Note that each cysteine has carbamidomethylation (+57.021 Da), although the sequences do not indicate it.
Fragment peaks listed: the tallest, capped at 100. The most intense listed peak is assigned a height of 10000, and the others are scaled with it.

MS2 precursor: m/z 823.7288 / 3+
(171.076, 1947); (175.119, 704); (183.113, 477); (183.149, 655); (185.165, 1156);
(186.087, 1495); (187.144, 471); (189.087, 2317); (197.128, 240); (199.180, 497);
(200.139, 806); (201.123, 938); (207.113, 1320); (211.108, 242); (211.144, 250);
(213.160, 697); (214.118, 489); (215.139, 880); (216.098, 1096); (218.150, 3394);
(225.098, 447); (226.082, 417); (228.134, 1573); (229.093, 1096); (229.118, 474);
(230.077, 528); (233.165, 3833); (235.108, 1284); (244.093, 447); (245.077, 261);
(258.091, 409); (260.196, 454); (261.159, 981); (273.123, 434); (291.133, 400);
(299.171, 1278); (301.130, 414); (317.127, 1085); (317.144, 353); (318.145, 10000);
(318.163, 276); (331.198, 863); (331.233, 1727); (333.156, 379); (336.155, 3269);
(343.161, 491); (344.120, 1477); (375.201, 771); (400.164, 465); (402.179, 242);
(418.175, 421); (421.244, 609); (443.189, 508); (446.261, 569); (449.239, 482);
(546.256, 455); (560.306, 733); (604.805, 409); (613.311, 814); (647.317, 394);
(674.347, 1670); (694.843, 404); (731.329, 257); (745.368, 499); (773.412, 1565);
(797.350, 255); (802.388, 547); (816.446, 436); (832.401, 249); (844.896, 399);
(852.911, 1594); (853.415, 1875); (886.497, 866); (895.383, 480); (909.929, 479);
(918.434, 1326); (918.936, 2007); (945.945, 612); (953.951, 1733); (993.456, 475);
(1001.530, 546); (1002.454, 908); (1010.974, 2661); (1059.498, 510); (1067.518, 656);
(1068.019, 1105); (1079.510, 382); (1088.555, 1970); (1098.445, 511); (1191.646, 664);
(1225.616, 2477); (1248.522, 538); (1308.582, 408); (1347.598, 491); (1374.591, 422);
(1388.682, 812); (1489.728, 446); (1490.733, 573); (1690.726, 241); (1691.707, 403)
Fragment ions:
- 171.076: b2-18
- 185.165: int. IV-28
- 186.087: int. NA
- 189.087: b2
- 200.139: y2-18
- 201.123: y2-17
- 207.113: int. SF-28
- 213.160: int. IV
- 214.118: int. VN
- 216.098: int. TN
- 218.150: y2
- 225.098: int. HS
- 228.134: int. IN
- 229.093: int. NN
- 229.118: int. DI
- 230.077: int. ND
- 233.165: int. FI-28
- 235.108: int. SF
- 261.159: int. FI
- 299.171: int. INA
- 301.130: int. YH
- 317.127: int. NAM
- 317.144: int. TNT
- 318.145: b3-18
- 331.233: y3
- 336.155: b3
- 343.161: int. NDI
- 344.120: int. NND
- 375.201: int. FIN
- 402.179: int. TYH
- 418.175: int. NAMT
- 421.244: a4
- 443.189: int. VNND
- 446.261: y4
- 449.239: b4
- 546.256: b5-17
- 560.306: y5
- 604.805: y11-17^2+
- 613.311: y11^2+
- 674.347: y6
- 694.843: y12^2+
- 745.368: y13^2+
- 773.412: y7
- 802.388: y14^2+
- 852.911: y15^2+
- 853.415: y15^2+ isotope
- 886.497: y8
- 918.434: y16^2+
- 918.936: y16^2+ isotope
- 953.951: y17^2+
- 1001.530: y9
- 1002.454: y18-17^2+
- 1010.974: y18^2+
- 1067.518: y19^2+
- 1068.019: y19^2+ isotope
- 1088.555: y10
- 1225.616: y11
- 1388.682: y12
- 1489.728: y13
- 1490.733: y13 isotope
Best hit: TSFINAMTNTYHSDIVNNDIAK (confident, 99%)
Mods: none
Monoisotopic mass: 2468.1642 Da
Cleavages seen: 19 of 21
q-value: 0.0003
Observed mass: 2468.165 Da

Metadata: The protease here was trypsin. Instrument: Q Exactive, HCD.